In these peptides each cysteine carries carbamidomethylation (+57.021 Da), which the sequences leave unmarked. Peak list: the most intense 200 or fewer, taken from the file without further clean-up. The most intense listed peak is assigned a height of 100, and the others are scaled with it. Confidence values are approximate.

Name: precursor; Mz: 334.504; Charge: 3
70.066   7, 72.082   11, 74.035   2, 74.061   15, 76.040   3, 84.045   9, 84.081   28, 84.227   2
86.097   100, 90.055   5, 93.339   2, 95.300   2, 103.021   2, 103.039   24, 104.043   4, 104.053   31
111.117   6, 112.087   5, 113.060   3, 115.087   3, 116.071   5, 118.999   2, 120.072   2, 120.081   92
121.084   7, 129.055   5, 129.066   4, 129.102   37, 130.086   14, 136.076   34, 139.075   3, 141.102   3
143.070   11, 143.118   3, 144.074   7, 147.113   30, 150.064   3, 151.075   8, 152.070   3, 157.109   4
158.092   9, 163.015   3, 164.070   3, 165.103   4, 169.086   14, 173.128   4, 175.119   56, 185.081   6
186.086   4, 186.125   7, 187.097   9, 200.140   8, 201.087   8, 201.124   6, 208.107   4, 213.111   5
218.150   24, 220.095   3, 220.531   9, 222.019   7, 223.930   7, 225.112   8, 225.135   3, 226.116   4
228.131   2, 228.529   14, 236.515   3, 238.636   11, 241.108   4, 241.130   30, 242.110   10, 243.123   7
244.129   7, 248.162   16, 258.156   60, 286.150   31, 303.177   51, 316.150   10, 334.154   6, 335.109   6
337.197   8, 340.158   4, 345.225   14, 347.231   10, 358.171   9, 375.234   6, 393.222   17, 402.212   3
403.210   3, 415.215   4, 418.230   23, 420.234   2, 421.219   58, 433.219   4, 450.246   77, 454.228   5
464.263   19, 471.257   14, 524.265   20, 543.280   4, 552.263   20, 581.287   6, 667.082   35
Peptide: TRYMFQR
Match confidence: 0.99
Could also be: none close
Modifications: none
Monoisotopic mass: 1000.4913 Da
Backbone bonds with an ion: 5 of 6
Observed mass: 1000.490 Da
Order taken from the database: T1-R2
Matched peaks: 74.061 a1, 84.045 imm(Q-NH3), 104.053 imm(M), 112.087 imm(R-NH3), 120.081 imm(F), 121.084 imm(F) iso1, 136.076 imm(Y), 157.109 y1-H2O, 158.092 y1-NH3, 175.119 y1, 241.130 b2-NH3, 258.156 b2, 286.150 y2-NH3, 303.177 y2, 393.222 a3, 403.210 b3-H2O, 421.219 b3, 433.219 y3-NH3, 450.246 y3, 524.265 a4, 552.263 b4, 581.287 y4

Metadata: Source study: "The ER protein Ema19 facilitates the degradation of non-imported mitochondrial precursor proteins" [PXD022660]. Species listed for the study: Chlamydomonas reinhardtii and Saccharomyces cerevisiae. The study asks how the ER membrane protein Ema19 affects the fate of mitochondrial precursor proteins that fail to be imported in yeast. Yeast grown in full glucose medium, glass-bead lysis, GFP-Trap pull-down, on-bead trypsin digest, C18 stage tips; 30 cm C18 column, 90 min gradient, Q Exactive HF, data-dependent top15 HCD. Conditions of this sample: material: cell lysate; medium: full medium with 2% glucose; extract: GFP-Trap co-immunoprecipitation, on-bead tryptic digest. The proteins had been digested by trypsin. Data were collected on Q Exactive HF. Peaks come from MaxQuant's processed lists, in which most multiply charged fragments are given as 1+.